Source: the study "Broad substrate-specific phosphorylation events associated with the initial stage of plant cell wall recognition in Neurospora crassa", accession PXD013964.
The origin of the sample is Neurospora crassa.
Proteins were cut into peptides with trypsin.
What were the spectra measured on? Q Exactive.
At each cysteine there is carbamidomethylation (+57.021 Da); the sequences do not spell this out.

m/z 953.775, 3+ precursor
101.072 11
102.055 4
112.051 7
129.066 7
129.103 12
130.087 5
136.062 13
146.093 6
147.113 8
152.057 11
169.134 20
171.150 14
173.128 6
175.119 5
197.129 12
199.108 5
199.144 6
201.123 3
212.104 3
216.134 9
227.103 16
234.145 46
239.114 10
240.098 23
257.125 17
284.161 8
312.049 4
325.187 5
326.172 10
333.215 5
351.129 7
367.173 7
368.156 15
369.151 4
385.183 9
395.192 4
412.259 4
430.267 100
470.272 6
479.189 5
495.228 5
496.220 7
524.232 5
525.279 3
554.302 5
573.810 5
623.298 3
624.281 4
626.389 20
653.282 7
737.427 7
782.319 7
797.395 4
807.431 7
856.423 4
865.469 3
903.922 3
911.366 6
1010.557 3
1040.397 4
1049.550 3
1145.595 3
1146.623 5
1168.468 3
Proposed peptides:
* QQQQQQQQQQQQQQPT(+79.97)QEEQVR [low]
Neutral mass: 2858.303 Da
Peak labels:
101.072 11 a1
102.055 4 imm E
112.051 7 ?
129.066 7 ?
129.103 12 ?
130.087 5 ?
136.062 13 ?
146.093 6 ?
147.113 8 ?
152.057 11 ?
169.134 20 ?
171.150 14 ?
173.128 6 ?
175.119 5 y1
197.129 12 ?
199.108 5 ?
199.144 6 ?
201.123 3 ?
212.104 3 ?
216.134 9 ?
227.103 16 ?
234.145 46 ?
239.114 10 b2-18
240.098 23 b2-17
257.125 17 b2
284.161 8 ?
312.049 4 ?
325.187 5 ?
326.172 10 ?
333.215 5 ?
351.129 7 ?
367.173 7 b3-18
368.156 15 b3-17
369.151 4 ?
385.183 9 b3
395.192 4 ?
412.259 4 ?
430.267 100 ?
470.272 6 ?
479.189 5 ?
495.228 5 b4-18
496.220 7 b4-17
524.232 5 ?
525.279 3 ?
554.302 5 ?
573.810 5 ?
623.298 3 b5-18
624.281 4 b5-17
626.389 20 ?
653.282 7 y10-17^2
737.427 7 ?
782.319 7 ?
797.395 4 ?
807.431 7 ?
856.423 4 ?
865.469 3 ?
903.922 3 ?
911.366 6 ?
1010.557 3 ?
1040.397 4 ?
1049.550 3 ?
1145.595 3 ?
1146.623 5 ?
1168.468 3 ?